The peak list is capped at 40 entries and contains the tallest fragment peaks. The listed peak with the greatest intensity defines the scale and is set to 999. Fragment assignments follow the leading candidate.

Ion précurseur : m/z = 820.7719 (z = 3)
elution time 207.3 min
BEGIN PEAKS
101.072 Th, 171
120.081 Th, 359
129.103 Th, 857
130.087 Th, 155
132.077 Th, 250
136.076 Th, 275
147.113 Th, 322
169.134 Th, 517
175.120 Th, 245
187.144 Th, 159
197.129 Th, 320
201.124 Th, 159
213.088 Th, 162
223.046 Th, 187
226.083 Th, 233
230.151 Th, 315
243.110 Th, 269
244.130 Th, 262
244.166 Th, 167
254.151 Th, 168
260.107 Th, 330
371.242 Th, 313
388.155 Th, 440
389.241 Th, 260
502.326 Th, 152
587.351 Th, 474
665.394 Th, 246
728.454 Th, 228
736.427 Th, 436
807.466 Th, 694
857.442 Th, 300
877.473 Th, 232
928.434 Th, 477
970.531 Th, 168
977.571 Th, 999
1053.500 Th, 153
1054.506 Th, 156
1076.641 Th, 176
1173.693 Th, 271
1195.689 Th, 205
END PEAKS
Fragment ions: 147.113 -> y1 +K; 389.241 -> y3 +LE; 502.326 -> y4 +I; 665.394 -> y5 +Y; 736.427 -> y6 +A; 807.466 -> y7 +A; 977.571 -> y9 +GL; 1076.641 -> y10 +V; 1173.693 -> y11 +P; 587.351 -> y11²⁺; 230.151 -> b2 +TK; 857.442 -> b9; 970.531 -> b10 +L; 129.103 -> y1-H2O; 130.087 -> y1-NH3; 169.134 -> internal PV-CO; 197.129 -> internal PV; 201.124 -> internal TV; 213.088 -> internal PD; 244.130 -> internal VGS; 254.151 -> internal PVG; 136.076 -> Y immonium
Best candidate: TKPDTVGSALN[Deamidated]DSPVGLAAYILEK
Reliability: 95%
Molecular formula: C109H178N26O38; Monoisotopic mass: 2459.2795 Da; Share of listed intensity explained: 63%; Bond coverage: 12 of 23; Measured neutral mass: 2459.294 Da

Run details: Source species: Homo sapiens. Sample conditions: method: Q Exactive, LC-MS/MS. Spectra were acquired by HCD fragmentation.